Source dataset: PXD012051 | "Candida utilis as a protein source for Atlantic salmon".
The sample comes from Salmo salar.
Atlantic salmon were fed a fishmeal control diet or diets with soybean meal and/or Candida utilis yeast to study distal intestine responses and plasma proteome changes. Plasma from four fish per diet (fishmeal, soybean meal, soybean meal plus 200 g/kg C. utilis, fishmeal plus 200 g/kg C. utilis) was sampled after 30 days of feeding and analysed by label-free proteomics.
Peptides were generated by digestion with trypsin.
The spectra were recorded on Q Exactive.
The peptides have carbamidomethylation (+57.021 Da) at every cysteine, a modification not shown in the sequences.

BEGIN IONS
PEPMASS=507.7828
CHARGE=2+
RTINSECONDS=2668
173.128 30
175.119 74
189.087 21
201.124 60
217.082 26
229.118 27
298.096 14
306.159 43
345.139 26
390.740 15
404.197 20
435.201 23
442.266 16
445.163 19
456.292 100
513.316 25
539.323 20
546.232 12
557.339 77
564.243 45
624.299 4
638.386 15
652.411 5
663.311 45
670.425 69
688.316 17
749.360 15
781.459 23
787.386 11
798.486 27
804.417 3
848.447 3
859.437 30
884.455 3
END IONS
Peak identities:
175.119 → y1
456.292 → y4
557.339 → y5
670.425 → y6
798.486 → y7
217.082 → b2
345.139 → b3
652.411 → y6-H2O
781.459 → y7-NH3
390.740 → y7-H2O++
189.087 → a2
Candidate sequences: {"TDQLTPAIR": 0.99}
PTMs: none
Molecular formula: C43H75N13O15
Theoretical neutral mass: 1013.5506 Da
Share of listed intensity explained: 48%
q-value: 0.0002
Source protein: Alpha-2-macroglobulin isoform X1 (LOC106612536, A0ABM3FAW8)
Location: 1011-1019
Protein's organism: Salmo salar
Measured neutral mass: 1013.551 Da
Specificity: one end was not made by the enzyme
Residues whose order the peaks leave open: T1-D2, P6-I8